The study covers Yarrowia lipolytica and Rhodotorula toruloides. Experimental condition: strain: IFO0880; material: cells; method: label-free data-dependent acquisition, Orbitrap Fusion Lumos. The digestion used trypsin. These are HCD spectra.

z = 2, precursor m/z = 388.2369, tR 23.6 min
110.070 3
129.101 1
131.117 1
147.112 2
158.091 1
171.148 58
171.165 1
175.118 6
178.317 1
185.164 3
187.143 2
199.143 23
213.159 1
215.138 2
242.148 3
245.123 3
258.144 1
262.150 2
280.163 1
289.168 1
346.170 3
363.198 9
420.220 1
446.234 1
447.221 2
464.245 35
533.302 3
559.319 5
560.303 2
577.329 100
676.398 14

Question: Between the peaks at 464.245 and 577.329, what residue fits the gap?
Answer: Spacing 113.084 -> leucine or isoleucine (L/I), residue mass 113.084.

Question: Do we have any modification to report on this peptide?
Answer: No, nothing to report.

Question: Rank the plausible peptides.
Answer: VVITTSR, probability 99%

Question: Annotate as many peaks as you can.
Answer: 158.091 = y1-NH3, 171.148 = a2, 175.118 = y1, 185.164 = internal-VI-CO, 187.143 = internal-IT-CO, 199.143 = b2, 213.159 = internal-VI, 215.138 = internal-IT, 245.123 = y2-NH3, 262.150 = y2, 280.163 = y5-H2O++, 289.168 = y5++, 346.170 = y3-NH3, 363.198 = y3, 446.234 = y4-H2O, 447.221 = y4-NH3, 464.245 = y4, 559.319 = y5-H2O, 560.303 = y5-NH3, 577.329 = y5, 676.398 = y6